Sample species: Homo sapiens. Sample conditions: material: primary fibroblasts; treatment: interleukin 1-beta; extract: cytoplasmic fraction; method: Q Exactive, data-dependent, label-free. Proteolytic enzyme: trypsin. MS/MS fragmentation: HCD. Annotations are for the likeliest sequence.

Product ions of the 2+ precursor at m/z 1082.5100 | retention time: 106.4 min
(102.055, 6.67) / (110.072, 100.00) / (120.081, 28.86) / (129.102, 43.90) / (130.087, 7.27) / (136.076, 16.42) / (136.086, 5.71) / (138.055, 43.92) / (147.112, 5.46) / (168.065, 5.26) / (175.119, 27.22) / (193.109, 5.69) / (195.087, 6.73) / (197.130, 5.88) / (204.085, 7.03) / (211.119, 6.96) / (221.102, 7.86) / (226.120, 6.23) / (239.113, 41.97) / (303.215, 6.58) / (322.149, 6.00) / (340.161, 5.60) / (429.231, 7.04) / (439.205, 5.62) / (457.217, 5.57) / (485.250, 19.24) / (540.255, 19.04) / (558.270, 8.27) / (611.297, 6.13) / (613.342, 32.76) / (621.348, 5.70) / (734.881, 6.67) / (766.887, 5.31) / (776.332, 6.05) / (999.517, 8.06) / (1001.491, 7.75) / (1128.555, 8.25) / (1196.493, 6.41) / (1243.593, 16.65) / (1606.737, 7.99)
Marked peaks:
* 110.072 = imm. H
* 129.102 = y1-H2O
* 239.113 = internal TH
* 613.342 = y4
* 120.081 = imm. F
* 540.255 = b5-H2O
* 1243.593 = y10
* 136.076 = imm. Y
* 558.270 = b5
* 1128.555 = y9
* 999.517 = y8
* 221.102 = internal TH-H2O
* 130.087 = y1-NH3
* 211.119 = internal TH-CO
* 102.055 = imm. E
* 303.215 = y2
* 611.297 = b6-H2O
* 322.149 = internal THT-H2O
* 439.205 = b4-H2O
* 340.161 = internal THT
* 457.217 = b4
* 147.112 = y1
Leading candidate: AFTHTAQYDEAISDYFRK at M+1 (confidence 50%); or AFTHTAQ[Deamidated]YDEAISDYFRK (confidence 40%)
Protein: Bifunctional purine biosynthesis protein ATIC (ATIC, P31939)
Position in protein: 178-195
Organism: Homo sapiens